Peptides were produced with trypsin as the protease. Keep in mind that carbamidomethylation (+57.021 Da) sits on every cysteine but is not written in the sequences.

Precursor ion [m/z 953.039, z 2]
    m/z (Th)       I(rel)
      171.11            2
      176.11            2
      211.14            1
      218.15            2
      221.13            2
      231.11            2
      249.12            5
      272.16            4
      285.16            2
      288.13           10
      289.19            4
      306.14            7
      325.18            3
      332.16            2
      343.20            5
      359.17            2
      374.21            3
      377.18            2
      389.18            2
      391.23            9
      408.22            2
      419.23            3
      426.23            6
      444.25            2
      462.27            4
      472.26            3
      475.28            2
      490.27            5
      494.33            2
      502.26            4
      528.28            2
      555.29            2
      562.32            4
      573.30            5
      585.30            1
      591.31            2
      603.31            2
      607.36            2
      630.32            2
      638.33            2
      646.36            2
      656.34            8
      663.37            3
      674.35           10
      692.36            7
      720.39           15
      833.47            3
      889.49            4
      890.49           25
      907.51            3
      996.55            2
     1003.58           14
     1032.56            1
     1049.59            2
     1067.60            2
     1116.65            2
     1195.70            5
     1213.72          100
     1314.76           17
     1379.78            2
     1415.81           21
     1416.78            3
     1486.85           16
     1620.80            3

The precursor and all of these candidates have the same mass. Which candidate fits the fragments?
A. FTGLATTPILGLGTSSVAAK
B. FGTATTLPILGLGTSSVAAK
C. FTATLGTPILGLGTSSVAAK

A, FTGLATTPILGLGTSSVAAK. b and y ions matched to peaks: 21 for A, 15 for B and 16 for C.

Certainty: 99%
Annotation: y2 +AK (218.15); y3 +A (289.19); y5 +SV (475.28); y6 +S (562.32); y7 +T (663.37); y8 +G (720.39); y9 +L (833.47); y10 +G (890.49); y11 +L (1003.58); y12 +I (1116.65); y13 +P (1213.72); y13(2+) (607.36); y14 +T (1314.76); y15 +T (1415.81); y16 +A (1486.85); b2 +FT (249.12); b3 +G (306.14); b4 +L (419.23); b5 +A (490.27); b6 +T (591.31); b7 +T (692.36); y3-NH3 (272.16); y13-H2O (1195.70); b2-H2O (231.11); b3-H2O (288.13); b6-H2O (573.30); b7-H2O (674.35); a2 (221.13); a4 (391.23); a5 (462.27); internal GL (171.11); internal PI (211.14); internal TGLA (343.20); internal PILGL (494.33)